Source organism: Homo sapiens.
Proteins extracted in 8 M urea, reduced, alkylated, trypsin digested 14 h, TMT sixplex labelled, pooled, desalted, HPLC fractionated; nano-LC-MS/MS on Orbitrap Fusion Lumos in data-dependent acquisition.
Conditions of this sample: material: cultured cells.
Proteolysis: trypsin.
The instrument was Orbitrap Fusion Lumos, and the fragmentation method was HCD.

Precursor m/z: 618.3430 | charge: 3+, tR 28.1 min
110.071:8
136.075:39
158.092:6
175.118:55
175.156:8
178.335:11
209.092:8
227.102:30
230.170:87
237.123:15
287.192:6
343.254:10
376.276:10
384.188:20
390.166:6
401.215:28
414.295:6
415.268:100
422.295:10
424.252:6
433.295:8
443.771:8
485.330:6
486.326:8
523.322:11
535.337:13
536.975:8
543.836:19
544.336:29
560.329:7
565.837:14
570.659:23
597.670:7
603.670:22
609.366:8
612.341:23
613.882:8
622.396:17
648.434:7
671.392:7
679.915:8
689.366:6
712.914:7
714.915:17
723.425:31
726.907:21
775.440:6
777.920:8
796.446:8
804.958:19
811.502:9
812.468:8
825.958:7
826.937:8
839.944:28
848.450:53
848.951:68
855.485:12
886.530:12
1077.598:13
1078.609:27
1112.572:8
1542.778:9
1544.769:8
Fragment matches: 136.075 [imm(Y)], 158.092 [y1-NH3], 175.118 [y1], 227.102 [b2-H2O], 230.170 [tag ion], 384.188 [y3-NH3], 390.166 [b3-H2O], 401.215 [y3], 443.771 [y6++], 486.326 [internal K[TMT6plex]GA], 536.975 [y10+++], 570.659 [y11+++], 612.341 [p-H2O+++], 613.882 [y7-NH3++], 622.396 [y7++], 671.392 [y8-NH3++], 679.915 [y8++], 714.915 [y9-NH3++], 723.425 [y9++], 726.907 [b9++], 775.440 [b10++], 796.446 [y10-NH3++], 804.958 [y10++], 811.502 [y5-H2O], 839.944 [b11++], 855.485 [y11++], 886.530 [y6]
Proposed sequence: [Acetyl]-TTYSDK[TMT6plex]GAK[TMT6plex]PER
Probability correct: 99%
Theoretical neutral mass: 1852.0096 Da; Precursor error: -1.3 ppm; Explained intensity: 48%; Bond coverage: 9 of 11; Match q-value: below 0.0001; Protein match: 4-hydroxyphenylpyruvate dioxygenase (HPD, P32754); Taxon: Homo sapiens; Observed mass: 1852.007 Da; Stretches of unproven order: G7-K9